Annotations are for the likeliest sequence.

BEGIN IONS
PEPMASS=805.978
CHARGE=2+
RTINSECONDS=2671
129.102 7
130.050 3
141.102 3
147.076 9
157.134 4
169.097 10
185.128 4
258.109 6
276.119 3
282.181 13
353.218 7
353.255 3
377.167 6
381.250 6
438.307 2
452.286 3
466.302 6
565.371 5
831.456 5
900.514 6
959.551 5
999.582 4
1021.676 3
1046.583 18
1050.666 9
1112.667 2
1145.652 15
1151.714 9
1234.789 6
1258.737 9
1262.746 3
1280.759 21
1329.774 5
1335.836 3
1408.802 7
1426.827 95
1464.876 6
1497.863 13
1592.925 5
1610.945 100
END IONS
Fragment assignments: y(1)-NH3 at 130.050 | int(AP-CO) at 141.102 | y(1) at 147.076 | a(2) at 157.134 | int(AP) at 169.097 | b(2) at 185.128 | y(2)-H2O at 258.109 | y(2) at 276.119 | b(3) at 282.181 | b(4) at 353.218 | y(3) at 377.167 | int(PALV) at 381.250 | a(5) at 438.307 | b(5) at 466.302 | b(6) at 565.371 | y(7) at 831.456 | y(8) at 959.551 | b(10) at 1021.676 | y(9) at 1046.583 | y(10) at 1145.652 | b(12) at 1234.789 | y(11) at 1258.737 | y(12) at 1329.774 | b(13) at 1335.836 | y(13) at 1426.827 | b(14) at 1464.876 | y(14) at 1497.863 | parent at 1610.945
Best candidate: IAPALVSKKLNVTEQ [secure]
PTMs: none
Molecular formula: C72H127N19O22
Bond coverage: 12 of 14
From protein: Alpha-enolase (ENO1, P06733)
Species: Homo sapiens

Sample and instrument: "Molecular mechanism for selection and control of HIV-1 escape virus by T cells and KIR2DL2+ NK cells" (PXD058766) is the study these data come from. The study's record names Homo sapiens and Human immunodeficiency virus 1. Sample conditions: strain: CD4.221-C*12:02; material: B lymphoblastoid cells; treatment: HIV-1 NL4-3 PolV472A infection; genotype: virus Pol V472A mutant; time: 3 days post infection; extract: HLA class I peptides (W6/32 immunoprecipitation); fraction: even fraction pool. Prep note: protease digestion skipped. The instrument in this experiment was Q Exactive HF.